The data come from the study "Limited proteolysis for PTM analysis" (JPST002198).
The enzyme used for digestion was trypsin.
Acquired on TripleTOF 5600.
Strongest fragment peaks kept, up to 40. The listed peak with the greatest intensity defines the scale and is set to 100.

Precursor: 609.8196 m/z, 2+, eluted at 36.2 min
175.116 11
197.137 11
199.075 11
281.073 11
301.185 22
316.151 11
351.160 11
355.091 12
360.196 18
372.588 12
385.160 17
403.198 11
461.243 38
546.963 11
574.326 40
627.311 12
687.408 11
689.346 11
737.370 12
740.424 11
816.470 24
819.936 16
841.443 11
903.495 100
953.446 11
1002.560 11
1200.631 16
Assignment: DTVSELLTANR (firm)
Mods: none
Molecular formula: C50H87N15O20
Monoisotopic mass: 1217.6252 Da
Explained intensity: 56%
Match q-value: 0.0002
From protein: Argininosuccinate lyase (argH, Q8X730)
Protein positions: 123-133
Species: Escherichia coli
Order taken from the database: D1-T2, A9-N10
Annotation:
175.116 11 y1
197.137 11 n/a
199.075 11 n/a
281.073 11 n/a
301.185 22 n/a
316.151 11 b3
351.160 11 n/a
355.091 12 n/a
360.196 18 y3
372.588 12 n/a
385.160 17 n/a
403.198 11 n/a
461.243 38 y4
546.963 11 n/a
574.326 40 y5
627.311 12 n/a
687.408 11 y6
689.346 11 n/a
737.370 12 n/a
740.424 11 n/a
816.470 24 y7
819.936 16 n/a
841.443 11 b8-H2O
903.495 100 y8
953.446 11 n/a
1002.560 11 y9
1200.631 16 n/a